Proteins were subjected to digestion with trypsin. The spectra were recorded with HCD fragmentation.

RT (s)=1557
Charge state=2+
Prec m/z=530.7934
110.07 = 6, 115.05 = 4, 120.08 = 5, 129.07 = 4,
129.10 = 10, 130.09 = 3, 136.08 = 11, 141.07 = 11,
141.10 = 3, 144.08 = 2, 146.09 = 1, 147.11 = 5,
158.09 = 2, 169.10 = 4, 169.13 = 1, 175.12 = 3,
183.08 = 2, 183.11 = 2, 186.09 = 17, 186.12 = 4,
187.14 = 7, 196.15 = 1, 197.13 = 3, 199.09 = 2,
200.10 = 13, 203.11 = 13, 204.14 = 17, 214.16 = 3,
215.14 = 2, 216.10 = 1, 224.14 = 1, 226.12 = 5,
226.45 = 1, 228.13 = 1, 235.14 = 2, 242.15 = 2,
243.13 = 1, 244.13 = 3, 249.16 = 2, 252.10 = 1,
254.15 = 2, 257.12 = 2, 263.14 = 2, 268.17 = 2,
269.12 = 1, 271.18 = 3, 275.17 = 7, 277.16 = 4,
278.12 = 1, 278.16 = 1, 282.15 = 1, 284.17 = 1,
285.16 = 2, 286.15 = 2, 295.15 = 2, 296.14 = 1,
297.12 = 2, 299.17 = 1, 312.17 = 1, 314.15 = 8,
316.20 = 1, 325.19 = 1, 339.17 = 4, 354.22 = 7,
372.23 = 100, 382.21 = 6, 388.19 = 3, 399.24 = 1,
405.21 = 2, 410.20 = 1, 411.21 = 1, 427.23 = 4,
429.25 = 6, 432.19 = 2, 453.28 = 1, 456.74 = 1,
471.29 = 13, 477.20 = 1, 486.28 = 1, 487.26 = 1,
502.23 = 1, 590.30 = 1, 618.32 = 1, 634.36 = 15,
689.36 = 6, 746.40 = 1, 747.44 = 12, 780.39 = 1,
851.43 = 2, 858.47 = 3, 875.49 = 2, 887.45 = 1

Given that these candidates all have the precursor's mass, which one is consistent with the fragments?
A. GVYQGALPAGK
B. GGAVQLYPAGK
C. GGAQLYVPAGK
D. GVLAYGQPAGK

Choose C, GGAQLYVPAGK. Matches among the b and y ions: 5 for A, 9 for B, 13 for C and 5 for D.

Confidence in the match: 99%
Peak labels: y1 +K at 147.11, y2 +G at 204.14, y3 +A at 275.17, y4 +P at 372.23, y5 +V at 471.29, y6 +Y at 634.36, y7 +L at 747.44, b2 +GG at 115.05, b3 +A at 186.09, b4 +Q at 314.15, b5 +L at 427.23, b6 +Y at 590.30, b7 +V at 689.36, y1-H2O at 129.10, y1-NH3 at 130.09, y2-H2O at 186.12, y4-H2O at 354.22, y8-NH3 at 858.47, b4-H2O at 296.14, b4-NH3 at 297.12, b5-NH3 at 410.20, a3 at 158.09, a4 at 286.15, a5 at 399.24, int(GA) at 129.07, int(PA-CO) at 141.10, int(PA) at 169.10, int(VP-CO) at 169.13, int(VP) at 197.13, int(AQ) at 200.10, int(QL-CO) at 214.16, int(PAG) at 226.12, int(YV-CO) at 235.14, int(QL) at 242.15, int(LY-CO) at 249.16, int(GAQ) at 257.12, int(YV) at 263.14, int(VPA) at 268.17, int(LY) at 277.16, int(VPAG) at 325.19, int(QLY) at 405.21, imm Y at 136.08